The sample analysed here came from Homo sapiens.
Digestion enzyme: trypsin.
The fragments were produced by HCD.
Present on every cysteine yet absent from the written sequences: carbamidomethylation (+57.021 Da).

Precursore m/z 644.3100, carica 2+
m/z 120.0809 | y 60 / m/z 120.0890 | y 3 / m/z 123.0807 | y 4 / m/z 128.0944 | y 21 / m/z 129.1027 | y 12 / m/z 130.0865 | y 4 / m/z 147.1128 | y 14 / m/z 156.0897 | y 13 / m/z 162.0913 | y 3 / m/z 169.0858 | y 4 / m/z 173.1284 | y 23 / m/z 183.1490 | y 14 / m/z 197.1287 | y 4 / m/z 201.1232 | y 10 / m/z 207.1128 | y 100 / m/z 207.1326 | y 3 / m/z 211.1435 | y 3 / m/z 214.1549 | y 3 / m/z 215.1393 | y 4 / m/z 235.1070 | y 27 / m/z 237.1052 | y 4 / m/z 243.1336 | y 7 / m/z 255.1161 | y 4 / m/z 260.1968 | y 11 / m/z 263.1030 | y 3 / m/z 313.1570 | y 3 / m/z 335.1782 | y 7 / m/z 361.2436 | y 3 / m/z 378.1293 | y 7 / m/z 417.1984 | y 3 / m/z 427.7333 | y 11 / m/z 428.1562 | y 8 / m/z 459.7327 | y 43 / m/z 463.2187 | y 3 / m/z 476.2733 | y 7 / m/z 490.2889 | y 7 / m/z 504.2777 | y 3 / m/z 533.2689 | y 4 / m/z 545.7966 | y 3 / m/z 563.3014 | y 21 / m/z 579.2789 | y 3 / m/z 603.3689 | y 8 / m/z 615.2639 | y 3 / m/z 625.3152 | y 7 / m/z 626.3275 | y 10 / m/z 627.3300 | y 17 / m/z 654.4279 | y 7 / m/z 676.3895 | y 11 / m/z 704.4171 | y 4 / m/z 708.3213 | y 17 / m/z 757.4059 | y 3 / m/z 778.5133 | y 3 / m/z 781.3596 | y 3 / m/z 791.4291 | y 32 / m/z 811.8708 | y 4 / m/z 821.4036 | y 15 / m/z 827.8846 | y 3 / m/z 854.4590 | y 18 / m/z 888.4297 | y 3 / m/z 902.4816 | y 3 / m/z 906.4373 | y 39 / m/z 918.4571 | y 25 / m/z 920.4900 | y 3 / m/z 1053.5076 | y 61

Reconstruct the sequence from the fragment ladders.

Precursor (2+) at m/z 644.3100: neutral mass 1286.605 Da.

y series, read from the C-terminus, starting from water plus a proton (19.018):
y1 147.1128: +128.0950 = K
y2 260.1968: +113.0840 = L/I
y4 476.2733: +216.0765 = tentatively D + T, or E + S, order unknown
y5 563.3014: +87.0281 = S
y6 676.3895: +113.0881 = L/I
y7 791.4291: +115.0396 = a gap consistent with D
y8 906.4373: +115.0082 = D
y9 1053.5076: +147.0703 = F
Delta mass, final y ion to intact peptide (MH+): 234.11 = tentatively A + Y, or F + S, or H + P, order unknown

Reading, N- to C-terminus: <234.11>FD<115.0396>LS<216.0765>LK (unresolved stretches are given as masses). Leu and Ile weigh the same, so both are written L.

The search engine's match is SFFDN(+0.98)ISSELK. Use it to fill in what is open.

234.11 = SF (calculated 234.100)
115.0396 = N(+0.98) (calculated 115.027)
216.0765 = SE (calculated 216.075)
The peptide's calculated mass is 1286.603 Da.

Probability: 0.99
Assigned peaks:
mz,ion
207.1128,a2
1053.5076,y9
120.0809,F immonium
906.4373,y8
791.4291,y7
235.1070,b2
173.1284,internal IS-CO
563.3014,y5
147.1128,y1
129.1027,y1-H2O
676.3895,y6
260.1968,y2
201.1232,internal IS
476.2733,y4
243.1336,internal EL
378.1293,internal FDN(+0.98)
215.1393,internal EL-CO
130.0865,y1-NH3
263.1030,internal FD
888.4297,y8-H2O
417.1984,internal ISSE